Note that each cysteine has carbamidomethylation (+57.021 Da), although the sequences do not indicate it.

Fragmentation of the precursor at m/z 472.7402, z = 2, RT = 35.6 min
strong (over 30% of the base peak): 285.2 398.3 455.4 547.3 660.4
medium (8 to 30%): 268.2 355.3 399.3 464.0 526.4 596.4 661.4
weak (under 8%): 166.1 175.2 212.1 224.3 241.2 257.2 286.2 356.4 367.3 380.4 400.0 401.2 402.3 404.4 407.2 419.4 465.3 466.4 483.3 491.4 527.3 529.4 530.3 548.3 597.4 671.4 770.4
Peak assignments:
| m/z | ion |
|---|---|
| 175.2 | y1+ +R |
| 547.3 | y4+ +QPM(+15.99) |
| 660.4 | y5+ +L |
| 285.2 | b2+ +FH |
| 398.3 | b3+ +L |
| 526.4 | b4+ +Q |
| 770.4 | b6+ +PM(+15.99) |
| 530.3 | y4-NH3+ |
| 268.2 | b2-NH3+ |
| 380.4 | b3-H2O+ |
| 257.2 | a2+ |
| 464.0 | parent-H2O++ |
| 527.3 | b4+ isotope |
| 548.3 | y4+ isotope |
| 661.4 | y5+ isotope |
Ranked matches: {"FHLQPM(+15.99)R": "80%", "FHLQP(+15.99)MR": "15%"}
Neutral mass: 943.466 Da

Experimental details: Organism of origin: Arabidopsis thaliana. The protein sample was treated with trypsin for digestion. Note that the data were acquired on LTQ Orbitrap with CID fragmentation. MS2 resolution: low (0.5 m/z tolerance).